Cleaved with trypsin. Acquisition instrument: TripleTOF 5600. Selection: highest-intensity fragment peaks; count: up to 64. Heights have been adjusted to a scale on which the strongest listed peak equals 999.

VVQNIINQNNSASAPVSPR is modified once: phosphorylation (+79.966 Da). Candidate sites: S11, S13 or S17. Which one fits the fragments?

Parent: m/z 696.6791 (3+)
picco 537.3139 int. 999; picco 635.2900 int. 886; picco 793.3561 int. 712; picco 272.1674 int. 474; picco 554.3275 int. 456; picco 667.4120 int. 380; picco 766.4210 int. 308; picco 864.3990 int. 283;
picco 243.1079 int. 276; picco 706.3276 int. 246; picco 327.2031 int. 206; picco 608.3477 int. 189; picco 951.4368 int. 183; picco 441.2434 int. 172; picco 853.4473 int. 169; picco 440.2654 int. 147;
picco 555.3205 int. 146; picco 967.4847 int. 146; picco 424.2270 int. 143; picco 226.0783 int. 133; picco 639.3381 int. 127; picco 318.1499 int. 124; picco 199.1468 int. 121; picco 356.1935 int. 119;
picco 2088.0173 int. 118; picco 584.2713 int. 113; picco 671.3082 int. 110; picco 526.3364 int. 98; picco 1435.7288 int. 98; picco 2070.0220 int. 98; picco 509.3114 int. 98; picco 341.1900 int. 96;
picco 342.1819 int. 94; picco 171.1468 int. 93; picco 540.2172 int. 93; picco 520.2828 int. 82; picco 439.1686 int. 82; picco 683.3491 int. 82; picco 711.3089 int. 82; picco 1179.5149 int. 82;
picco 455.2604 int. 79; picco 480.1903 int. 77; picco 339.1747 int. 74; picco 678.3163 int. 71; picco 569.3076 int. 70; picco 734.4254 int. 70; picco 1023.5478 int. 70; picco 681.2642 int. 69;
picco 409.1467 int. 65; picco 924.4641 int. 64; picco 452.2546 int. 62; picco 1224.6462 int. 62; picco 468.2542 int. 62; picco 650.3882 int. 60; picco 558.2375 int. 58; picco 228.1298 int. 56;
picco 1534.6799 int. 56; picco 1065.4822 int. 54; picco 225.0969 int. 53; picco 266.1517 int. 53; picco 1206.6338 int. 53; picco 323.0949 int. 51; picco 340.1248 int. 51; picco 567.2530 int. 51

The signal assigned to y5++ at 318.1499, y5 at 635.2900 and y6 at 706.3276 is compatible with S17 and not with S13. Localization to S17 is in line with y5 at 635.2900, y7 at 793.3561 and y8 at 864.3990; localization to S11 is not. The site turns out to be S17: VVQNIINQNNSASAPVS[+79.9663]PR.

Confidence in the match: firm
Assigned peaks: y5-H3PO4 = 537.31, y5 = 635.29, y7 = 793.36, y2 = 272.17, b5 = 554.33, b6 = 667.41, y8-H3PO4 = 766.42, y8 = 864.40, int. QN = 243.11, y6 = 706.33, b3 = 327.20, y6-H3PO4 = 608.35, y9 = 951.44, b4 = 441.24, y9-H3PO4 = 853.45, y4-H3PO4 = 440.27, y10-H3PO4 = 967.48, b4-NH3 = 424.23, y5++ = 318.15, b2 = 199.15, int. QNI = 356.19, precursor = 2088.02, a5 = 526.34, b14-H2O = 1435.73, y3-H3PO4 = 341.19, a2 = 171.15, y3 = 439.17, y13++ = 711.31, y11 = 1179.51, int. VQNI = 455.26, b9 = 1023.55, b11 = 1224.65, b6-NH3 = 650.39, y14 = 1534.68, y10 = 1065.48, b11-H2O = 1206.63